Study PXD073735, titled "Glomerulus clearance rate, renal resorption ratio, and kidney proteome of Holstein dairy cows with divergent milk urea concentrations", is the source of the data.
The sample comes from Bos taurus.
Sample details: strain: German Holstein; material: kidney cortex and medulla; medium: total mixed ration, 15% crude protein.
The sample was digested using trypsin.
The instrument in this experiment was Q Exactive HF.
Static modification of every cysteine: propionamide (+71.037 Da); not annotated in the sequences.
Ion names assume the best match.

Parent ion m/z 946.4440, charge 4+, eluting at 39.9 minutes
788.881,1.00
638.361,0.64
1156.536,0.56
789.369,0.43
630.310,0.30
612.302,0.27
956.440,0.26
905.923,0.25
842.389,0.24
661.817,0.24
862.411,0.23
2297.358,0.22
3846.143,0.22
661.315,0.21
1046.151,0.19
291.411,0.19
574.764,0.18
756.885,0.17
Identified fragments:
638.361,y6
661.315,y13++
788.881,y16++ +PSA
862.411,y17++ +F
905.923,y18++ +S
956.440,y19++ +T
1156.536,y23++
630.310,b7
612.302,b7-H2O
661.817,y13++ 13C
Likeliest peptide: TSPGTSVPSEASPTATPESSTSFPSAPASGM(ox)SHPPPTAR
Confidence: 60%
Next best: anything else 40%
Observed mass: 3781.747 Da